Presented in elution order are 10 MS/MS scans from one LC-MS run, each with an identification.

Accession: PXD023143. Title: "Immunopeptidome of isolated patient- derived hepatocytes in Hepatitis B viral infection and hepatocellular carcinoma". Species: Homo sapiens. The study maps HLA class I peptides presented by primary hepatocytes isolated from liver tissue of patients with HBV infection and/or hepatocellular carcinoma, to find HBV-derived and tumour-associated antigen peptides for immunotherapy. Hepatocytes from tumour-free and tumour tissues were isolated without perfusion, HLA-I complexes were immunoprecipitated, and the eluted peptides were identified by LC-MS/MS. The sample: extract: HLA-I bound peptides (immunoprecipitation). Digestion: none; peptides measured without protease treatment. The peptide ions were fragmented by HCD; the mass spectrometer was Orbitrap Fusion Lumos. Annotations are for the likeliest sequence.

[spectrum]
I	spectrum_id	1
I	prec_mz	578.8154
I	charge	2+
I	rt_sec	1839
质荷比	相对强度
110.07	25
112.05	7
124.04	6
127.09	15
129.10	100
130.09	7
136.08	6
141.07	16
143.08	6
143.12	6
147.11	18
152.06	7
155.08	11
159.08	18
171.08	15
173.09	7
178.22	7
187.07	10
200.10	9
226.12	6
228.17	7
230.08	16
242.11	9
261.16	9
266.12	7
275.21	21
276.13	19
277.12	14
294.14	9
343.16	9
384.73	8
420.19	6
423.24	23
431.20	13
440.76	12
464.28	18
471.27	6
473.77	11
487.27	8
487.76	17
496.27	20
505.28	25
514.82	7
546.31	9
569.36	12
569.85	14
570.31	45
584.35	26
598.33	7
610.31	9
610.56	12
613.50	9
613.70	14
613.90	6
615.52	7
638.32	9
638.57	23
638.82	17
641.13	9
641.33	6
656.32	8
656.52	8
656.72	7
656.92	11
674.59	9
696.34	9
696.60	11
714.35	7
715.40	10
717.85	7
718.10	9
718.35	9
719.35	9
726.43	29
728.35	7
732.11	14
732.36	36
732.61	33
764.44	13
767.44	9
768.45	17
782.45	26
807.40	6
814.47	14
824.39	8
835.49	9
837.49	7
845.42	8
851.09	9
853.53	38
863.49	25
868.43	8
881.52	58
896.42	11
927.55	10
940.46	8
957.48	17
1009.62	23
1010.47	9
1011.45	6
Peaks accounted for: [(294.14, "y2 +QF"), (431.20, "y3 +H"), (715.40, "y5 +RK"), (814.47, "y6 +V"), (927.55, "y7 +L"), (464.28, "y7^2"), (230.08, "b2 +ND"), (343.16, "b3 +L"), (598.33, "b5 +VR"), (726.43, "b6 +K"), (863.49, "b7 +H"), (496.27, "b8^2 +Q"), (276.13, "y2-H2O"), (277.12, "y2-NH3"), (423.24, "b7-H2O^2"), (487.27, "b8-H2O^2"), (487.76, "b8-NH3^2"), (835.49, "a7"), (570.31, "p-NH3^2"), (110.07, "immonium H")]
Putative IDs:
  NDLVRKHQF	99%
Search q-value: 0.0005; Taxon: Homo sapiens; Residues whose order the peaks leave open: N1-D2

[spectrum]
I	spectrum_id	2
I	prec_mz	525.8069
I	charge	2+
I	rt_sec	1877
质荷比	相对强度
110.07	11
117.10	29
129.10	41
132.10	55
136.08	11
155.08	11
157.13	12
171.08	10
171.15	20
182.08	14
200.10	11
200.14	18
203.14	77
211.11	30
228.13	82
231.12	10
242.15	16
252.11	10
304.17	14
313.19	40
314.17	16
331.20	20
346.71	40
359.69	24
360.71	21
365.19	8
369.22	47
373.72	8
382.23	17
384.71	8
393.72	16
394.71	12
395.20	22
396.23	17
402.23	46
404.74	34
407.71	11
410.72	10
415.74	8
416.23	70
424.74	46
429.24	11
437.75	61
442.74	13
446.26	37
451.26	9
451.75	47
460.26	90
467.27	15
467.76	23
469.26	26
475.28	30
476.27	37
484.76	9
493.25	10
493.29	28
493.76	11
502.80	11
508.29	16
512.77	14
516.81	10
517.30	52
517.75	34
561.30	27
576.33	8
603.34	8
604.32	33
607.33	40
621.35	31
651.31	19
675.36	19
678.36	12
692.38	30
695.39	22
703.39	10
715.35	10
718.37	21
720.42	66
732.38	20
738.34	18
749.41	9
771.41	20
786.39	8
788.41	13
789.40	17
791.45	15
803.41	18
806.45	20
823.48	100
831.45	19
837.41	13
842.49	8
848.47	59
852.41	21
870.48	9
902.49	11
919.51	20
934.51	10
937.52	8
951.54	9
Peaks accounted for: [(132.10, "y1 +L"), (203.14, "y2 +A"), (331.20, "y3 +Q"), (695.39, "y6 +HNI"), (823.48, "y7 +K"), (951.54, "y8 +Q"), (476.27, "y8^2"), (228.13, "b2 +VQ"), (493.29, "b4 +KH"), (607.33, "b5 +N"), (304.17, "b5^2"), (720.42, "b6 +I"), (360.71, "b6^2"), (848.47, "b7 +Q"), (424.74, "b7^2"), (919.51, "b8 +A"), (460.26, "b8^2"), (313.19, "y3-H2O"), (314.17, "y3-NH3"), (678.36, "y6-NH3"), (806.45, "y7-NH3"), (934.51, "y8-NH3"), (467.76, "y8-NH3^2"), (211.11, "b2-NH3"), (475.28, "b4-H2O"), (703.39, "b6-NH3"), (831.45, "b7-NH3"), (415.74, "b7-H2O^2"), (416.23, "b7-NH3^2"), (451.26, "b8-H2O^2"), (451.75, "b8-NH3^2"), (200.14, "a2"), (516.81, "p-H2O^2"), (517.30, "p-NH3^2"), (200.10, "internal QA"), (242.15, "internal IQ"), (252.11, "internal HN"), (365.19, "internal HNI"), (493.25, "internal HNIQ"), (110.07, "immonium H")]
Putative IDs:
  VQKHNIQAL	99%
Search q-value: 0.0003; Taxon: Homo sapiens; Residues whose order the peaks leave open: none

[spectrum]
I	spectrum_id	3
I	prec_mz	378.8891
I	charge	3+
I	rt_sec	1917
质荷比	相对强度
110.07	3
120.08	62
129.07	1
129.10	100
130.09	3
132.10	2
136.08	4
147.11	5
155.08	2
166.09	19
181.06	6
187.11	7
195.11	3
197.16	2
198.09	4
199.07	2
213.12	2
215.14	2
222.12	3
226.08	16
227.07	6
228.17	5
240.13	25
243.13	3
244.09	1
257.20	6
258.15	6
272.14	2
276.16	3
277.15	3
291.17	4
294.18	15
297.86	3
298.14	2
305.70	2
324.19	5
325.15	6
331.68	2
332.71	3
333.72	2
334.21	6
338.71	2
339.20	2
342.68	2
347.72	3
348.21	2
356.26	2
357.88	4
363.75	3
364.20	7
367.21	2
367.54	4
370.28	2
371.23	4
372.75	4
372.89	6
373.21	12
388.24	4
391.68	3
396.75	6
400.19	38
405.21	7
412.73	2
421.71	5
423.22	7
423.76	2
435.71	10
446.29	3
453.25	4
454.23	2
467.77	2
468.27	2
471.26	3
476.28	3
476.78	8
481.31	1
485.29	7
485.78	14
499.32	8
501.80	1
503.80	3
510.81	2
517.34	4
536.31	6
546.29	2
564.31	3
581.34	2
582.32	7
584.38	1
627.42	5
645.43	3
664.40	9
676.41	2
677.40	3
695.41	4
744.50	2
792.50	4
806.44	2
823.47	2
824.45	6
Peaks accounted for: [(166.09, "y1 +F"), (294.18, "y2 +K"), (423.22, "y3 +E"), (536.31, "y4 +I"), (664.40, "y5 +K"), (332.71, "y5^2"), (792.50, "y6 +K"), (396.75, "y6^2"), (446.29, "y7^2 +V"), (297.86, "y7^3"), (503.80, "y8^2 +D"), (244.09, "b2 +QD"), (471.26, "b4 +VK"), (485.29, "b8^2"), (277.15, "y2-NH3"), (405.21, "y3-H2O"), (324.19, "y5-NH3^2"), (388.24, "y6-NH3^2"), (226.08, "b2-H2O"), (227.07, "b2-NH3"), (325.15, "b3-H2O"), (453.25, "b4-H2O"), (454.23, "b4-NH3"), (581.34, "b5-H2O"), (582.32, "b5-NH3"), (291.17, "b5-H2O^2"), (695.41, "b6-NH3"), (347.72, "b6-H2O^2"), (348.21, "b6-NH3^2"), (823.47, "b7-H2O"), (824.45, "b7-NH3"), (412.73, "b7-NH3^2"), (476.28, "b8-H2O^2"), (476.78, "b8-NH3^2"), (372.89, "p-H2O^3"), (373.21, "p-NH3^3"), (215.14, "internal IE-CO"), (228.17, "internal VK"), (240.13, "internal EK-H2O"), (243.13, "internal IE"), (257.20, "internal KK"), (258.15, "internal EK"), (356.26, "internal VKK"), (370.28, "internal KKI"), (371.23, "internal KIE"), (499.32, "internal KKIE"), (120.08, "immonium F")]
Putative IDs:
  QDVKKIEKF	99%
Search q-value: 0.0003; Taxon: Homo sapiens; Residues whose order the peaks leave open: none

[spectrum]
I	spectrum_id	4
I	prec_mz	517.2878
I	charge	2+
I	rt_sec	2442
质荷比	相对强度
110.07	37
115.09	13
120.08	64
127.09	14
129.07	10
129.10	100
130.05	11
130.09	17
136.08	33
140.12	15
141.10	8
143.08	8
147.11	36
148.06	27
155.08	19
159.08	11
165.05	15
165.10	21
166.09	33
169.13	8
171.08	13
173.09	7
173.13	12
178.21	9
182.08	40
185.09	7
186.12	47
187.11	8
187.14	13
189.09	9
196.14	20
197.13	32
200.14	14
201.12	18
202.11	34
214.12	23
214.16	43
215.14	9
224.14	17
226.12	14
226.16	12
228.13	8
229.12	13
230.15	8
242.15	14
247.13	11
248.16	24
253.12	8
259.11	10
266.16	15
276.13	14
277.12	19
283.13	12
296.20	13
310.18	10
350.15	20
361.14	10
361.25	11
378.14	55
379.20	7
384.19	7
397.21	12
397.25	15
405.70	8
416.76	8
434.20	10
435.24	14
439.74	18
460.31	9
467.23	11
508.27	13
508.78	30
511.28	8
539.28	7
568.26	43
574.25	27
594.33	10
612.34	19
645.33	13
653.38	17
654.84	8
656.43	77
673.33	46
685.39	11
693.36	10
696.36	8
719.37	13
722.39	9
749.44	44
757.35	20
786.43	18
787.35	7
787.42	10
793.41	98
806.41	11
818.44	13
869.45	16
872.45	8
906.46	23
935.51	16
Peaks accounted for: [(147.11, "y1 +K"), (248.16, "y2 +T"), (361.25, "y3 +L"), (460.31, "y4 +V"), (656.43, "y6 +PV"), (397.25, "y7^2 +H"), (378.14, "b3 +(-17.03)-QEH"), (673.33, "b6 +PVV"), (129.10, "y1-H2O"), (130.09, "y1-NH3"), (230.15, "y2-H2O"), (869.45, "b8-H2O"), (350.15, "a3"), (645.33, "a6"), (508.78, "p-NH3^2"), (296.20, "internal PVV"), (110.07, "immonium H")]
Putative IDs:
  (-17.03)-QEHPVVLTK	99%
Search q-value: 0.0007; Taxon: Homo sapiens; Residues whose order the peaks leave open: Q1-E2, P4-V5

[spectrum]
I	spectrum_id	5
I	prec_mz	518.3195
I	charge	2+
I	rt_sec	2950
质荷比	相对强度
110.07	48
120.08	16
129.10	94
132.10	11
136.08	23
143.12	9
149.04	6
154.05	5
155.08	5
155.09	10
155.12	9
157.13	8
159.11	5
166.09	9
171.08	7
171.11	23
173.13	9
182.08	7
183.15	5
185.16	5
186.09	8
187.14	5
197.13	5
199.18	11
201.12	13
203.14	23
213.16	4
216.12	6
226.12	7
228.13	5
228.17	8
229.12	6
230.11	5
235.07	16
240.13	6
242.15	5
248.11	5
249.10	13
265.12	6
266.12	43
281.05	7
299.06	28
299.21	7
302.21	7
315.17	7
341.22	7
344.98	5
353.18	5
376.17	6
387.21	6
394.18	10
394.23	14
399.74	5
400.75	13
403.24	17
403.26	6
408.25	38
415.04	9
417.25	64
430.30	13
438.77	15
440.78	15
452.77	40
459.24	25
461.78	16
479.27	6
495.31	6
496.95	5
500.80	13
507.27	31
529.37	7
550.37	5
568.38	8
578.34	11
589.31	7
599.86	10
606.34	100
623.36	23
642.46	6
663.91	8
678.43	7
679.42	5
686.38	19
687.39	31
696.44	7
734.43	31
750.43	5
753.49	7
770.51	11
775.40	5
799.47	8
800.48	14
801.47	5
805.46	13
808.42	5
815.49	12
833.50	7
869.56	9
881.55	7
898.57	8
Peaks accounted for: [(132.10, "y1 +L"), (203.14, "y2 +A"), (302.21, "y3 +V"), (430.30, "y4 +K"), (529.37, "y5 +V"), (642.46, "y6 +L"), (770.51, "y7 +Q"), (898.57, "y8 +Q"), (266.12, "b2 +HQ"), (394.18, "b3 +Q"), (507.27, "b4 +L"), (606.34, "b5 +V"), (734.43, "b6 +K"), (833.50, "b7 +V"), (417.25, "b7^2"), (452.77, "b8^2 +A"), (753.49, "y7-NH3"), (881.55, "y8-NH3"), (248.11, "b2-H2O"), (249.10, "b2-NH3"), (376.17, "b3-H2O"), (589.31, "b5-NH3"), (815.49, "b7-H2O"), (408.25, "b7-H2O^2"), (479.27, "a4"), (578.34, "a5"), (143.12, "internal VA-CO"), (171.11, "internal VA"), (185.16, "internal LV-CO"), (213.16, "internal LV"), (228.17, "internal VK"), (242.15, "internal QL"), (299.21, "internal KVA"), (341.22, "internal QLV"), (110.07, "immonium H")]
Putative IDs:
  HQQLVKVAL	99%
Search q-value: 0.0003; Taxon: Homo sapiens; Residues whose order the peaks leave open: none

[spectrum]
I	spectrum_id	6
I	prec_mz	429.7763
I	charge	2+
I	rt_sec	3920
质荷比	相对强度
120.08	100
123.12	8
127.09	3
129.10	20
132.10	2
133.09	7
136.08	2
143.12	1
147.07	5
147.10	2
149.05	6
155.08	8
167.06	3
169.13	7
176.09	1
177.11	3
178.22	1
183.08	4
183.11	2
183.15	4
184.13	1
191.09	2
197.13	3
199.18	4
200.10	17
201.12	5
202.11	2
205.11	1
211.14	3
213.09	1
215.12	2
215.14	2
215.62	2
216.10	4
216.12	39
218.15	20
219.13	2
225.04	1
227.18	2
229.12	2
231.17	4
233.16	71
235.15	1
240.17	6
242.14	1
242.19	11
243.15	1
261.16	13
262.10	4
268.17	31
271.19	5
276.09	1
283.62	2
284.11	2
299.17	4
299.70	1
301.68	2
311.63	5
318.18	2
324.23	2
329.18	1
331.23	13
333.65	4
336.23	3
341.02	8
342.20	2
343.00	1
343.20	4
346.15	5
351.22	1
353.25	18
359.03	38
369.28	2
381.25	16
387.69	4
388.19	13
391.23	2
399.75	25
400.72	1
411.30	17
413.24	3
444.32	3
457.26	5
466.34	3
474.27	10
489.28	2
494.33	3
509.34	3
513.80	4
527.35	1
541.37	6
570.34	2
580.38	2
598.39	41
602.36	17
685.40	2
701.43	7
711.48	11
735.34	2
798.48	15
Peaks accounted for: [(218.15, "y2 +KA"), (331.23, "y3 +I"), (444.32, "y4 +I"), (541.37, "y5 +P"), (271.19, "y5^2"), (598.39, "y6 +G"), (299.70, "y6^2"), (711.48, "y7 +L"), (261.16, "b2 +FL"), (318.18, "b3 +G"), (201.12, "y2-NH3"), (243.15, "b2-H2O"), (233.16, "a2"), (268.17, "internal LGP"), (324.23, "internal PII"), (381.25, "internal LGPI"), (120.08, "immonium F")]
Putative IDs:
  FLGPIIKA	99%
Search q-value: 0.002; Taxon: Homo sapiens; Residues whose order the peaks leave open: K7-A8
Probably co-isolated: FLLDPVKGERL, charge 3, m/z 429.59; its peaks: y1 132.10, y4 474.27, y5 602.36, y6 701.43, y7 798.48

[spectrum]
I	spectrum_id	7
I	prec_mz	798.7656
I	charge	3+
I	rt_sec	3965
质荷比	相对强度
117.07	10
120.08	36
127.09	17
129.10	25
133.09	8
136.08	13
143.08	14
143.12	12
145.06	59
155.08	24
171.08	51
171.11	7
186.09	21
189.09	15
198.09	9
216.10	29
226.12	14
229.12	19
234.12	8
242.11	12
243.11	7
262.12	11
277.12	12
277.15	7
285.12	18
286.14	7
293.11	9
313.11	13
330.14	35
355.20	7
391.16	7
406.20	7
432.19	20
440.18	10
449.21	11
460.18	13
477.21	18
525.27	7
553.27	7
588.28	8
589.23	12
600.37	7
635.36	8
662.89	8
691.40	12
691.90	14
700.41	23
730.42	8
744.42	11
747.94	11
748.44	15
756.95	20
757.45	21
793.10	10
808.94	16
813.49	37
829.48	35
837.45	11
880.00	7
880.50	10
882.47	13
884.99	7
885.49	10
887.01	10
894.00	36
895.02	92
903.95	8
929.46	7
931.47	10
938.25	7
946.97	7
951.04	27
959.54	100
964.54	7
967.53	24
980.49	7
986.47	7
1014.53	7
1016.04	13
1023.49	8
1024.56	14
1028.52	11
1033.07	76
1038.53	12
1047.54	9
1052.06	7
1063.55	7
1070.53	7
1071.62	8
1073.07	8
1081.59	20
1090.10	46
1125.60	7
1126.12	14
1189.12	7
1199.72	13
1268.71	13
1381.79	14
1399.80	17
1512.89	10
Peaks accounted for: [(1071.62, "y10"), (1199.72, "y11 +K"), (600.37, "y11^2"), (1399.80, "y13 +AE"), (700.41, "y13^2"), (1512.89, "y14 +I"), (756.95, "y14^2"), (813.49, "y15^2 +I"), (895.02, "y16^2 +Y"), (959.54, "y17^2 +E"), (1033.07, "y18^2 +F"), (1090.10, "y19^2 +N"), (145.06, "b2 +SG"), (216.10, "b3 +A"), (330.14, "b4 +N"), (477.21, "b5 +F"), (1381.79, "y13-H2O"), (691.40, "y13-H2O^2"), (747.94, "y14-H2O^2"), (951.04, "y17-NH3^2"), (1024.56, "y18-NH3^2"), (1081.59, "y19-NH3^2"), (198.09, "b3-H2O"), (313.11, "b4-NH3"), (460.18, "b5-NH3"), (589.23, "b6-NH3"), (1038.53, "b19-NH3^2"), (117.07, "a2"), (449.21, "a5"), (143.12, "internal GL-CO"), (171.11, "internal GL"), (186.09, "internal AN"), (234.12, "internal NF-CO"), (243.11, "internal GAN"), (262.12, "internal NF"), (277.12, "internal FE"), (277.15, "internal YI"), (293.11, "internal EY"), (391.16, "internal NFE"), (406.20, "internal EYI"), (440.18, "internal FEY"), (553.27, "internal FEYI"), (120.08, "immonium F"), (136.08, "immonium Y"), (691.90, "y13-H2O^2 13C"), (748.44, "y14-H2O^2 13C"), (757.45, "y14^2 13C")]
Putative IDs:
  SGANFEYIIAEKRGKNNTVGLI	99%
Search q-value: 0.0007; Taxon: Homo sapiens; Residues whose order the peaks leave open: S1-G2, A10-E11, R13-I22

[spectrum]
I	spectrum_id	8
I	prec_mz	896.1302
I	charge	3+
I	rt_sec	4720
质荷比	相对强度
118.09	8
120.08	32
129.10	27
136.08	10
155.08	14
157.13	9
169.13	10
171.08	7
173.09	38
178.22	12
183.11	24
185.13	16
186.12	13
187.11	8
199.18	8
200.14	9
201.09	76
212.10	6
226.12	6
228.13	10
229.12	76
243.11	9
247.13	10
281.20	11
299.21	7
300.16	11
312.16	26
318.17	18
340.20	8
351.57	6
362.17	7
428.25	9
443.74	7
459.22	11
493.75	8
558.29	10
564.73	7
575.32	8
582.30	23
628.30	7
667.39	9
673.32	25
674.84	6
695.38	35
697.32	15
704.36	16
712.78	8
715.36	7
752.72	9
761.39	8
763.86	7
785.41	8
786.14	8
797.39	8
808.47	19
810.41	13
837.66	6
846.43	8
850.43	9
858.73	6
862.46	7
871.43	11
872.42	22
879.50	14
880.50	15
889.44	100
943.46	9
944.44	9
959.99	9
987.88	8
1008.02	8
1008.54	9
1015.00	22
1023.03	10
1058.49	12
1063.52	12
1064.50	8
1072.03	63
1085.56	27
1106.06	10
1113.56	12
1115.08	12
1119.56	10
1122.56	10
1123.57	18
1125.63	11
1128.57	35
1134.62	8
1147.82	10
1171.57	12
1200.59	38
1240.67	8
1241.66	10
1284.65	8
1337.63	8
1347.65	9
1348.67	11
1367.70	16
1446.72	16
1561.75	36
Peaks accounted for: [(118.09, "y1 +V"), (247.13, "y2 +E"), (318.17, "y3 +A"), (1125.63, "y10"), (186.12, "b2 +GK"), (299.21, "b3 +I"), (428.25, "b4 +E"), (575.32, "b5 +F"), (704.36, "b6 +E"), (889.44, "b8 +GQ"), (493.75, "b9^2 +P"), (1085.56, "b10 +V"), (1200.59, "b11 +D"), (1347.65, "b12 +F"), (1446.72, "b13 +V"), (1561.75, "b14 +D"), (1015.00, "b18^2"), (1072.03, "b19^2 +N"), (1128.57, "b20^2 +L"), (229.12, "y2-H2O"), (300.16, "y3-H2O"), (281.20, "b3-H2O"), (558.29, "b5-NH3"), (871.43, "b8-H2O"), (872.42, "b8-NH3"), (715.36, "b13-NH3^2"), (1063.52, "b19-NH3^2"), (1119.56, "b20-H2O^2"), (157.13, "internal IA-CO"), (173.09, "internal AE-CO"), (185.13, "internal IA"), (200.14, "internal NL-CO"), (201.09, "internal AE"), (212.10, "internal PN"), (226.12, "internal QP"), (228.13, "internal NL"), (243.11, "internal QN"), (312.16, "internal PVD"), (340.20, "internal PNK"), (362.17, "internal VDF"), (459.22, "internal PVDF"), (582.30, "internal PNKQN"), (673.32, "internal PVDFVD"), (695.38, "internal PNKQNL"), (120.08, "immonium F"), (1348.67, "b12 13C")]
Putative IDs:
  GKIEFEGQPVDFVDPNKQNLIAEV	99%
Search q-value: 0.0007; Taxon: Homo sapiens; Residues whose order the peaks leave open: G1-K2, G7-Q8, P15-Q18

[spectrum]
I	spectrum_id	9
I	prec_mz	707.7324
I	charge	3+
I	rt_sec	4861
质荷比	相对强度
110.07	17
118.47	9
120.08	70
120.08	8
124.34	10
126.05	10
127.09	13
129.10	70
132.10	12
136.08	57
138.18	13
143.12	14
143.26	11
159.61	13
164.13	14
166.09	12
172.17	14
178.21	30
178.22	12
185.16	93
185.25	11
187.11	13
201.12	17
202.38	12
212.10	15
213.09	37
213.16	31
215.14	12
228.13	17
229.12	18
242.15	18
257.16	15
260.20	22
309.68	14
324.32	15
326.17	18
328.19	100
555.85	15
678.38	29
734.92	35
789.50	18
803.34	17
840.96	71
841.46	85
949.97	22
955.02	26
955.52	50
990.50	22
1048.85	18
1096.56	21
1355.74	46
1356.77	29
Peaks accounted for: [(132.10, "y1 +L"), (260.20, "y2 +K"), (1355.74, "y12"), (678.38, "y12^2"), (734.92, "y13^2 +L"), (840.96, "y15^2 +PD"), (955.02, "y17^2 +DL"), (213.16, "b2 +VL"), (328.19, "b3 +D"), (185.16, "a2"), (326.17, "internal DLP"), (841.46, "y15^2 13C"), (955.52, "y17^2 13C")]
Putative IDs:
  VLDLPDLPEDKLAQSVQKL	90%
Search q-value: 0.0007; Taxon: Homo sapiens; Residues whose order the peaks leave open: V1-L2, P5-D6, P8-Q17

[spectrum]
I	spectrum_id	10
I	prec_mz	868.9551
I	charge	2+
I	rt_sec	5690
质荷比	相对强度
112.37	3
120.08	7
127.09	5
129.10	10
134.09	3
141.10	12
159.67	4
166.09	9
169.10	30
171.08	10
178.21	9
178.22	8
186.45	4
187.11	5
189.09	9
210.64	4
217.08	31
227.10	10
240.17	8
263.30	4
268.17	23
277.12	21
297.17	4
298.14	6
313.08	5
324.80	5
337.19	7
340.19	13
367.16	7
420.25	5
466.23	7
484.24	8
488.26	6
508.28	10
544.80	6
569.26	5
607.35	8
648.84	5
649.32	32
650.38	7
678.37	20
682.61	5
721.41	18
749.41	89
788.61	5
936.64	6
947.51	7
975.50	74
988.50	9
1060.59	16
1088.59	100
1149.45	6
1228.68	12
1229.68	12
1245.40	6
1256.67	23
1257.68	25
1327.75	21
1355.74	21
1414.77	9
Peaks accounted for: [(166.09, "y1 +F"), (649.32, "y6"), (988.50, "y9 +PEL"), (678.37, "b5"), (749.41, "b6 +A"), (975.50, "b8 +PE"), (488.26, "b8^2"), (1088.59, "b9 +L"), (544.80, "b9^2"), (1256.67, "b11 +PA"), (1355.74, "b12 +V"), (277.12, "y2-H2O"), (650.38, "a5"), (721.41, "a6"), (947.51, "a8"), (1060.59, "a9"), (1228.68, "a11"), (1327.75, "a12"), (141.10, "internal AP-CO"), (169.10, "internal AP"), (187.11, "internal VS"), (189.09, "internal SE-CO"), (217.08, "internal SE"), (227.10, "internal PE"), (268.17, "internal PAV"), (298.14, "internal APE"), (340.19, "internal PEL"), (484.24, "internal PAVSE"), (508.28, "internal PELPA"), (607.35, "internal PELPAV"), (120.08, "immonium F"), (1229.68, "a11 13C"), (1257.68, "b11 13C")]
Putative IDs:
  RFNFLAPELPAVSEF	99%
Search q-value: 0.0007; Taxon: Homo sapiens; Residues whose order the peaks leave open: R1-L5, P7-E8, P10-A11, S13-E14